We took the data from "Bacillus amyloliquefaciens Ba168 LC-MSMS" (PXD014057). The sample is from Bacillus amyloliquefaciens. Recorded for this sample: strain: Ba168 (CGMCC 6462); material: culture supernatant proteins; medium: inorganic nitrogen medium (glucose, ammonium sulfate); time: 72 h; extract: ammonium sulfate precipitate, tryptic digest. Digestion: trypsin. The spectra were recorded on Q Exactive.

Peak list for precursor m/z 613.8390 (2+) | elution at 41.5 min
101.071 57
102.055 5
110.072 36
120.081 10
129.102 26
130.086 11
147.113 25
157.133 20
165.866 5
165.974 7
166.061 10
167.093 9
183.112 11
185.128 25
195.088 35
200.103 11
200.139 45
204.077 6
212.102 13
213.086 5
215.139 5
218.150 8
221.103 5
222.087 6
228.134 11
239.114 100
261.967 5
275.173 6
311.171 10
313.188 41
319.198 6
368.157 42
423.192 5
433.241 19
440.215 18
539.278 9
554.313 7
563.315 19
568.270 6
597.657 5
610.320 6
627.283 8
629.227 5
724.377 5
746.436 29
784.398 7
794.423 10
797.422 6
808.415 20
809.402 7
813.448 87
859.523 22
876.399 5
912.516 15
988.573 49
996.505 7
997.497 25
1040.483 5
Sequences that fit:
1. THELSLLNTAK, probability 99%
PTMs: none
Molecular formula: C53H91N15O18
Precursor mass error: -2.6 ppm
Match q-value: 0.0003
Residues the ladder does not order: none
Peak labels: b2 at 239.11, y9 at 988.57, y2-H2O at 200.14, b3 at 368.16, imm(H) at 110.07, y7 at 746.44, y1-H2O at 129.10, y1 at 147.11, y8 at 859.52, y10^2 at 563.32, y4 at 433.24, y1-NH3 at 130.09, y2 at 218.15, y10-H2O^2 at 554.31, y3 at 319.20, b5 at 568.27, b2-H2O at 221.10, imm(E) at 102.06
Likely interfering peptide: LAQVPNVEVAGK, charge 2, m/z 612.85; its peaks: b2 at 185.13, y3 at 275.17, b3 at 313.19, y8 at 813.45, y9 at 912.52